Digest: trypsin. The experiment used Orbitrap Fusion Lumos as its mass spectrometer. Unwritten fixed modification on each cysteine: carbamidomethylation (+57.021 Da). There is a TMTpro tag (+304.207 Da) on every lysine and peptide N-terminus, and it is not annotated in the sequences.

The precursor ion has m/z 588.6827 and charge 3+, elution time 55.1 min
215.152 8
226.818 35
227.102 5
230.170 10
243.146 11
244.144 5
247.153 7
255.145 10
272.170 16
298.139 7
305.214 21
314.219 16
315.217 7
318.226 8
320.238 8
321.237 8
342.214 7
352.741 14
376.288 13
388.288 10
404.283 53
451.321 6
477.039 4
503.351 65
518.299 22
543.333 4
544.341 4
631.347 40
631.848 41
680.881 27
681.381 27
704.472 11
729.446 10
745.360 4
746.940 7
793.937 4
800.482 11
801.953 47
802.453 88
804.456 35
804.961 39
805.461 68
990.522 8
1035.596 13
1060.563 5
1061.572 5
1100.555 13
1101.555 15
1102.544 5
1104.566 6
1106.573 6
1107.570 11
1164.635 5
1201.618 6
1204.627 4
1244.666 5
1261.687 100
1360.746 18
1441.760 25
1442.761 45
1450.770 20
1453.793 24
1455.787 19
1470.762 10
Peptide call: VVPEAMEKPR (99%)
PTMs: only the fixed ones; Molecular formula: C66[13C]14H136N16[15N]4O21S; Mass error: +0.1 ppm; Share of listed intensity explained: 46%; Cleavages seen: 7 of 9; Precursor neutral mass: 1763.026 Da
Explained peaks: y2-NH3 255.145, y2 272.170, int. PEA 298.139, intact tag 305.214, y3 2+ 352.741, a1 376.288, b1 404.283, b2 503.351, y6 2+ 518.299, y8 2+ 631.347, y8 2+ M+1 631.848, y9 2+ 680.881, y9 2+ M+1 681.381, y3 704.472, b4 729.446, b8 2+ 746.940, b5 800.482, int. PEAMEK 990.522, y6 1035.596, b7 1060.563, b7 M+1 1061.572, y7 1164.635, y8-NH3 1244.666, y8 1261.687, y9 1360.746